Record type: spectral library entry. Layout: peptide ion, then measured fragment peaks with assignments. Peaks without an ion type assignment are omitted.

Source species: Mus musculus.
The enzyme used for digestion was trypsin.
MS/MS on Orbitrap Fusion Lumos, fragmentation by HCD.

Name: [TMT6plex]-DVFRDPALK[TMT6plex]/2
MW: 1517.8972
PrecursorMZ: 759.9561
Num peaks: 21
230.170 45 tag ion
345.197 16 b1
376.275 39 y1
416.270 7 a2
444.265 9 b2
489.360 11 y2
518.272 9 int VFRD
587.861 65 y8 2+
591.333 6 b3
657.449 100 y4
730.408 7 b4-NH3
747.435 11 b4
750.950 7 precursor-H2O 2+
751.443 67 precursor-NH3 2+
772.475 10 y5
845.435 42 b5-NH3
862.462 78 b5
1013.523 6 b7-NH3
1115.641 15 a8
1143.634 9 b8
1174.716 10 y8
Confidence: 0.99

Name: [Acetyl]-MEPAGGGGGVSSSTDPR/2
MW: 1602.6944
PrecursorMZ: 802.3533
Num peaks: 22
141.102 7 int PA-CO
146.063 3 a1
169.097 5 int PA
174.058 4 b1
175.119 14 y1
214.119 2 int GGV
226.119 5 int PAG
254.161 2 y2-H2O
255.145 6 y2-NH3
272.172 100 y2
283.140 3 int PAGG
303.101 3 b2
340.161 2 int PAGGG
400.154 2 b3
749.344 6 y7
905.433 2 y9
962.454 2 y10
1019.475 2 y11
1076.500 4 y12
1133.519 8 y13
1204.555 6 y14
1301.608 3 y15
Confidence: 0.99

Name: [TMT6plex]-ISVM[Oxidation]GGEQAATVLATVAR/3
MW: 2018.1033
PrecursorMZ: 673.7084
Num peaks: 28
175.119 24 y1
229.129 13 y2-NH3
244.092 22 int GGE
343.254 18 b1
430.286 32 b2
446.272 23 y4
501.360 23 a3
517.309 52 y5
529.354 91 b3
612.391 26 b4-CH4SO
630.393 100 y6
669.413 16 b5-CH4SO
676.390 98 b4
726.435 26 b6-CH4SO
729.461 52 y7
733.411 37 b5
790.433 66 b6
830.509 99 y8
855.477 35 b7-CH4SO
883.535 16 y9-H2O
891.481 14 a7
901.546 95 y9
919.476 72 b7
954.573 16 y10-H2O
972.583 58 y10
983.535 15 b8-CH4SO
1047.534 22 b8
1100.642 22 y11
Confidence: 0.99

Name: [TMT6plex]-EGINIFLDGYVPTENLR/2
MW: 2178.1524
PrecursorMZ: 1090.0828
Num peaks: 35
120.081 7 Imm-F
136.075 7 Imm-Y
175.119 17 y1
230.170 31 tag ion
331.218 10 a1
359.213 16 b1
402.246 9 y3
416.234 23 b2
442.193 9 int PTEN
501.323 21 a3
529.319 15 b3
555.277 6 int PTENL
615.366 10 a4
643.361 48 b4
712.362 11 y12 2+
728.451 18 a5
729.389 25 y6
756.446 26 b5
811.433 4 y7-NH3
828.456 6 y7
875.519 5 a6
903.514 22 b6
1016.597 9 b7
1048.542 100 y9
1131.625 26 b8
1163.570 16 y10
1188.645 15 b9
1276.654 17 y11
1323.716 10 a10
1351.711 15 b10
1423.723 25 y12
1450.780 7 b11
1536.803 7 y13
1650.851 12 y14
1820.958 9 y16
Confidence: 0.99

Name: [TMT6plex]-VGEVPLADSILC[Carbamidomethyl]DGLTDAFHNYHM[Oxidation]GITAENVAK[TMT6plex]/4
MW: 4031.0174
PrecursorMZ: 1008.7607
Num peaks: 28
230.170 14 tag ion
333.086 6 int C[Carbamidomethyl]DG
376.275 23 y1
397.208 19 int PLAD
447.313 21 y2
515.302 28 b3
546.381 8 y3
586.376 9 a4
614.371 100 b4
660.424 10 y4
789.466 10 y5
824.507 32 b6
860.503 12 y6
883.464 6 y14-CH4SO 2+
895.545 12 b7
915.461 6 y14 2+
961.551 22 y7
1010.572 25 b8
1079.593 40 b9-H2O
1097.604 39 b9
1131.654 17 y9
1192.678 5 b10-H2O
1210.687 16 b10
1214.694 15 y10-CH4SO
1323.772 9 b11
1351.754 10 y11-CH4SO
1514.816 8 y12-CH4SO
1628.859 6 y13-CH4SO
Confidence: 0.99

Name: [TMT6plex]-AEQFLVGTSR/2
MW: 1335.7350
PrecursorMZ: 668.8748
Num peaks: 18
120.081 19 Imm-F
175.119 54 y1
230.170 79 tag ion
273.213 16 a1
301.208 27 b1
420.221 17 y4
430.250 30 b2
558.309 58 b3
659.870 17 precursor-H2O 2+
677.383 23 a4
705.378 100 b4
779.441 20 y7
790.468 14 a5
818.462 90 b5
907.501 35 y8
917.530 29 b6
974.552 14 b7
1036.543 29 y9
Confidence: 0.99